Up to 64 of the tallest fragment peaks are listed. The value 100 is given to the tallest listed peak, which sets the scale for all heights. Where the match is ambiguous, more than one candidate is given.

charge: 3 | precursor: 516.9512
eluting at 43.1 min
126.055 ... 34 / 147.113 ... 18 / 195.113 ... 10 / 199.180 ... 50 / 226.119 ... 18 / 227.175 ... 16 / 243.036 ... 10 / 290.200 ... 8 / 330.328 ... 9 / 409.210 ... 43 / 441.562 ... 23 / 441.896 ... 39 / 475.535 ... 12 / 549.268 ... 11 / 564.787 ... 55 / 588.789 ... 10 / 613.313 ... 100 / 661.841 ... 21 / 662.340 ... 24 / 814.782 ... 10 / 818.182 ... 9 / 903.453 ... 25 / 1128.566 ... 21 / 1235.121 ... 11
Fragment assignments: 147.113 is y1 | 903.453 is y8 | 1128.566 is y10 | 564.787 is y10^2+ | 613.313 is y11^2+ | 409.210 is y11^3+ | 661.841 is y12^2+ | 441.562 is y12^3+ | 227.175 is b2 | 199.180 is a2 | 195.113 is int. PP | 226.119 is int. PQ | 662.340 is y12^2+ 13C
Top candidate: LLPPPQPDRSVSDK (fairly confident, 90%)
Theoretical neutral mass: 1547.8308 Da | Matched intensity: 72% | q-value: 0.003 | Taxon: Trichoplusia ni | Neutral mass: 1547.832 Da | Stretches of unproven order: P5-Q6, P7-D13

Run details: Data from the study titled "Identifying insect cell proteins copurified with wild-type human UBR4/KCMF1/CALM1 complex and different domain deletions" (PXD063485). Biological source: Trichoplusia ni. Conditions of this sample: strain: High Five cells; material: purified recombinant human UBR4/KCMF1/CALM1 complex with copurified insect proteins; extract: HisTrap affinity and size-exclusion purification. The protease used was trypsin. The peptide ions were fragmented by HCD; the mass spectrometer was Orbitrap Exploris 480.